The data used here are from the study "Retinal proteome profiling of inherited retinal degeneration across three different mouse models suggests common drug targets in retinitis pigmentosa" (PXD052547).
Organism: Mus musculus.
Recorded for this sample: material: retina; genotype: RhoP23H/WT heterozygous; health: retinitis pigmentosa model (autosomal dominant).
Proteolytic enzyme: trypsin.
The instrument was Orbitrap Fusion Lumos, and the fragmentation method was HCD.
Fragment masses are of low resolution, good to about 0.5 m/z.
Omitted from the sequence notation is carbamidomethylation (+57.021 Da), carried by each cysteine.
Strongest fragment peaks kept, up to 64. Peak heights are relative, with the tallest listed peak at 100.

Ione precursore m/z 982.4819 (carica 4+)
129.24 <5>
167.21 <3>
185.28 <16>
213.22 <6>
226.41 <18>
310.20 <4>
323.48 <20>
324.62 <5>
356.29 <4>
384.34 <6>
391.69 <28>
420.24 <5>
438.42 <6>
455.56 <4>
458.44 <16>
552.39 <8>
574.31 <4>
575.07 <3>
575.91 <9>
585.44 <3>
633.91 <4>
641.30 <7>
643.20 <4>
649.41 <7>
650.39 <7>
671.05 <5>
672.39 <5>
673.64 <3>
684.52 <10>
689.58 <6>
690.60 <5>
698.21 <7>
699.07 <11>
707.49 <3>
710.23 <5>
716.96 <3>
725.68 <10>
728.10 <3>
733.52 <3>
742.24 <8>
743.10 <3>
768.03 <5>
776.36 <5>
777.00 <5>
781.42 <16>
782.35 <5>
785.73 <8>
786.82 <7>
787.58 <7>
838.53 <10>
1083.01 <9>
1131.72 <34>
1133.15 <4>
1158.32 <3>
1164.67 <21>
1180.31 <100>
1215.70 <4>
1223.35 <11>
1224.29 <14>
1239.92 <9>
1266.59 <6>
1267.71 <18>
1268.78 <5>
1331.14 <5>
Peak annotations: y7²⁺ at 391.69, y13 or b13 at 1267.71, y4 at 458.44, a2 at 185.28, y7 at 781.42, y25²⁺ at 1223.35, y8 at 838.53, y6 at 684.52, y22²⁺ at 1083.01, b15²⁺ or y15²⁺ at 742.24, y26²⁺ at 1266.59, b2 at 213.22, b4 at 438.42, y7+i at 782.35, b7-NH3 at 672.39, b3 at 310.20
Likeliest peptide: DPPKPPGPPEPSAQSSPPPASAKPEESTGEAAGPPEPSVR
Confidence in the match: 90%
PTMs: none
Elemental formula: C170H264N46O61
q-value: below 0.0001
Observed mass: 3925.898 Da